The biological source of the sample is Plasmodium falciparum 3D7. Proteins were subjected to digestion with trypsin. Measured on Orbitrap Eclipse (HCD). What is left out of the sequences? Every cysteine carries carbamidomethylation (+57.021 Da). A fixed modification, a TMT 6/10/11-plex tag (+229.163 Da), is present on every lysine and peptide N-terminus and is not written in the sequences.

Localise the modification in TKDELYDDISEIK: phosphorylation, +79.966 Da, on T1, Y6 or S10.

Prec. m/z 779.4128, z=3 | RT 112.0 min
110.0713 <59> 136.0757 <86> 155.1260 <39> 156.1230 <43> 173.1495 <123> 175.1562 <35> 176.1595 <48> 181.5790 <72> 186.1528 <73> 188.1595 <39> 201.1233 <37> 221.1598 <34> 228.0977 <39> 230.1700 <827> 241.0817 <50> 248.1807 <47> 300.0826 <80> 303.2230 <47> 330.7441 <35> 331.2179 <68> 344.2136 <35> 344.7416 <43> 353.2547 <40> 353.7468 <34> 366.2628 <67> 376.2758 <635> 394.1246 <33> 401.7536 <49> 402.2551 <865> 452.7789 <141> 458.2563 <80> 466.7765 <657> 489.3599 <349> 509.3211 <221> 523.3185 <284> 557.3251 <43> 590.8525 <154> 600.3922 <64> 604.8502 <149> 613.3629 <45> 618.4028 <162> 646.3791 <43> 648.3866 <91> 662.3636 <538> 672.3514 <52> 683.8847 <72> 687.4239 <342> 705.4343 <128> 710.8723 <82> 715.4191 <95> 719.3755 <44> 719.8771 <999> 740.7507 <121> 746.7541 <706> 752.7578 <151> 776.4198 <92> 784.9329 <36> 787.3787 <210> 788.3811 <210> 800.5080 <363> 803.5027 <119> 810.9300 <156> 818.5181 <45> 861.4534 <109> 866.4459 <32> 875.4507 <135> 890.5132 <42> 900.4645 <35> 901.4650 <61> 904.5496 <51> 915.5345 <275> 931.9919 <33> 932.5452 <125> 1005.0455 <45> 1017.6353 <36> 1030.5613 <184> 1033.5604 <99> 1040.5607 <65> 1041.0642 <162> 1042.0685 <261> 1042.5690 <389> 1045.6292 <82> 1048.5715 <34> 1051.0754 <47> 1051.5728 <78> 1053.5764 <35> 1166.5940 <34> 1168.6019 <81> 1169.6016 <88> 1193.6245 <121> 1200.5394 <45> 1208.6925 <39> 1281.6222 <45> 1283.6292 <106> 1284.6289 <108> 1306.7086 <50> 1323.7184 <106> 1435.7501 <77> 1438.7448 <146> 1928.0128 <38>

S10 is the modified position, so the peptide reads TKDELYDDIS[Phospho]EIK. b6²⁺ at 604.8502, b7²⁺ at 662.3636 and b8²⁺ at 719.8771: consistent with S10, not with Y6. Agreement with b3²⁺ at 402.2551, b4²⁺ at 466.7765 and b8²⁺ at 719.8771 is found for S10 but not for T1.

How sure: 99%
Fragment assignments: imm(Y) at 136.0757; intact tag at 230.1700; a1 at 303.2230; b1 at 331.2179; y4-H3PO4²⁺ at 344.2136; b2²⁺ at 344.7416; y1 at 376.2758; internal-YDD at 394.1246; b3²⁺ at 402.2551; b4²⁺ at 466.7765; y2 at 489.3599; b5²⁺ at 523.3185; y3-H2O at 600.3922; b6²⁺ at 604.8502; y3 at 618.4028; b7²⁺ at 662.3636; y4-H3PO4 at 687.4239; b8-H2O²⁺ at 710.8723; internal-KDEL at 715.4191; b8²⁺ at 719.8771; prec-H3PO4³⁺ at 746.7541; b9²⁺ at 776.4198; y5-H3PO4 at 800.5080; b3 at 803.5027; b10-H3PO4²⁺ at 810.9300; b11-H3PO4²⁺ at 875.4507; a4 at 904.5496; b12-H3PO4²⁺ at 931.9919; b4 at 932.5452; a5 at 1017.6353; y7-H3PO4 at 1030.5613; b5 at 1045.6292; y8-H3PO4 at 1193.6245; b6 at 1208.6925; b7 at 1323.7184; y10-H3PO4 at 1435.7501; b8 at 1438.7448